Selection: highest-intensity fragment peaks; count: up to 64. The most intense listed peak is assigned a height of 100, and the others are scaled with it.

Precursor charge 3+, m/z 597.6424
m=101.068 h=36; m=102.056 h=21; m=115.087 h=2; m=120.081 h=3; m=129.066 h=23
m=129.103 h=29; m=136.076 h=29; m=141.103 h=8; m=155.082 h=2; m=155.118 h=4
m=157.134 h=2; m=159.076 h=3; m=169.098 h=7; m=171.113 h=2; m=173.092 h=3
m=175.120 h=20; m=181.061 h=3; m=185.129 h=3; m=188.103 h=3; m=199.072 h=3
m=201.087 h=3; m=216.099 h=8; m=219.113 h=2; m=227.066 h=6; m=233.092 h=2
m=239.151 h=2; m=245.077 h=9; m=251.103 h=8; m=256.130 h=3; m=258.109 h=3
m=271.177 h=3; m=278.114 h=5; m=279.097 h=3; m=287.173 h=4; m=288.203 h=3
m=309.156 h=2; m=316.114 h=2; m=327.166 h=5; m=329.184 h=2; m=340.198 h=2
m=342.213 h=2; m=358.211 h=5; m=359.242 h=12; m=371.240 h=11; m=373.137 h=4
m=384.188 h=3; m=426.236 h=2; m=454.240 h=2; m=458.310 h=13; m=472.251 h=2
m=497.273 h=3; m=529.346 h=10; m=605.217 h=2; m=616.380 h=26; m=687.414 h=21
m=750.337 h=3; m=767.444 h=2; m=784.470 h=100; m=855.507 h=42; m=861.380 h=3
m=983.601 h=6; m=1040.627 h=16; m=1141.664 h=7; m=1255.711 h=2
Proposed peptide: GAEDYNTGKAPASAVAIR (very strong, 99%)
Modified residues: none
Calculated monoisotopic mass: 1789.8959 Da
Precursor mass error: +5.3 ppm
Share of listed intensity explained: 79%
Fragment annotation:
102.056  imm(E)
129.066  b(2)
136.076  imm(Y)
141.103  internal AP-CO
157.134  internal AI-CO
159.076  internal TG
169.098  internal AP
171.113  internal AV
173.092  internal AE-CO
175.120  y(1)
185.129  internal AI
188.103  internal NT-CO
201.087  internal AE
216.099  internal NT
227.066  internal ED-H2O
245.077  internal ED
251.103  internal DY-CO
256.130  internal PAS
258.109  b(3)
271.177  y(2)-NH3
278.114  internal YN
279.097  internal DY
287.173  internal TGK
288.203  y(2)
316.114  internal AED
327.166  internal APAS
329.184  internal ASAV
342.213  y(3)-NH3
358.211  internal TGKA
359.242  y(3)
373.137  b(4)
426.236  internal PASAV
458.310  y(4)
497.273  internal PASAVA
529.346  y(5)
616.380  y(6)
687.414  y(7)
767.444  y(8)-NH3
784.470  y(8)
855.507  y(9)
983.601  y(10)
1040.627  y(11)
1141.664  y(12)
1255.711  y(13)

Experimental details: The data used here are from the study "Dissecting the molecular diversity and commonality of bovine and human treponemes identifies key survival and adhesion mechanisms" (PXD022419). Recorded for this sample: material: cell pellet. The proteins had been digested by trypsin. Acquired on Q Exactive.